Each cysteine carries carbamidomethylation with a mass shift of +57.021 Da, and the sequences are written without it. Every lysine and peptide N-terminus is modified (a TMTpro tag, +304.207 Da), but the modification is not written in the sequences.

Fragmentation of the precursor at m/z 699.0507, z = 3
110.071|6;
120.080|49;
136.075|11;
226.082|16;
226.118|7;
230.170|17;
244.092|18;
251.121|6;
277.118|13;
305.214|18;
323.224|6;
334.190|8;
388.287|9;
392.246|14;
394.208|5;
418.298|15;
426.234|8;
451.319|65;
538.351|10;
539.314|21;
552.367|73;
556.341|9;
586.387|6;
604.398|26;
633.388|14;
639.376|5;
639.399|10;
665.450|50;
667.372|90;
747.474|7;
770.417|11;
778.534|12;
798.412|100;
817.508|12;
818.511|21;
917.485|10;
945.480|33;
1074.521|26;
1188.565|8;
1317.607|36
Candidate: SFQMFENEIITK [0.99]
Modifications: only the fixed ones
Elemental formula: C83[13C]14H153N17[15N]4O27S
Precursor mass error: -0.7 ppm
Backbone bonds with an ion: 11 of 11
Observed mass: 2094.130 Da
Fragment ions:
120.080	imm F
226.082	int. EN-H2O
244.092	int. EN
277.118	int. FE
305.214	tag ion
392.246	b1
451.319	y1
539.314	b2
552.367	y2
639.376	a3
665.450	y3
667.372	b3
770.417	a4
778.534	y4
798.412	b4
917.485	a5
945.480	b5
1074.521	b6
1188.565	b7
1317.607	b8

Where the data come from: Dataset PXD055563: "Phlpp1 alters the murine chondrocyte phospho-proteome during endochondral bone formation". organism=Mus musculus. The peptides result from digestion with trypsin. Source instrument: Orbitrap Fusion Lumos.